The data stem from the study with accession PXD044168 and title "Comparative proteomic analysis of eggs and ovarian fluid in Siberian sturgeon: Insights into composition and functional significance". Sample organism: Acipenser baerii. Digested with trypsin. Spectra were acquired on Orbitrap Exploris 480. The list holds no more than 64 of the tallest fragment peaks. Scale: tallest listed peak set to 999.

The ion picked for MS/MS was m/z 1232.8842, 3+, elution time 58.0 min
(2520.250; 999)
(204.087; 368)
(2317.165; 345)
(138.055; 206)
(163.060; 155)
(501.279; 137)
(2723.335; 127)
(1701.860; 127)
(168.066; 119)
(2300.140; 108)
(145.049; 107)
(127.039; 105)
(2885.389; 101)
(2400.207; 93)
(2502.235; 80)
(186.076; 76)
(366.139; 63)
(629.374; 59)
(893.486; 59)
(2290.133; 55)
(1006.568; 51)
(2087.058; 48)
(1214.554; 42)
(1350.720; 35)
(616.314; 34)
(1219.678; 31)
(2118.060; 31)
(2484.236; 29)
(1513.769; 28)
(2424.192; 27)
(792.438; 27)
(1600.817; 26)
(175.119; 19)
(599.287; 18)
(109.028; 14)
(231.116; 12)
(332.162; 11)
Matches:
1) MVTAN[Glycan:HexNAc2Hex6]VTSYMNVLTYKPTQR selected as M+1 (fairly high, 90%)
Modified residues: an N-glycan of composition HexNAc2Hex6 on N5
Molecular formula: C153H251N29O71S2
Explained intensity: 78%
Backbone bonds with an ion: 12 of 19
Measured neutral mass: 3695.631 Da (M+1 peak)
Annotated peaks: y_1 at 175.119, y_4 at 501.279, y_5 at 629.374, y_6 at 792.438, y_7 at 893.486, y_8 at 1006.568, y_10 at 1219.678, y_11 at 1350.720, y_13 at 1600.817, y_14 at 1701.860, y_18 at 2087.058, b_2 at 231.116, b_3 at 332.162, b_6 at 616.314, b_6-NH3 at 599.287, HexNAc fragment oxonium at 138.055, HexNAc-2H2O oxonium at 168.066, HexNAc-H2O oxonium at 186.076, HexNAc oxonium at 204.087, HexHexNAc oxonium at 366.139, Y0 at 2317.165, Y1 at 2520.250, Y2 at 2723.335, Y3 at 2885.389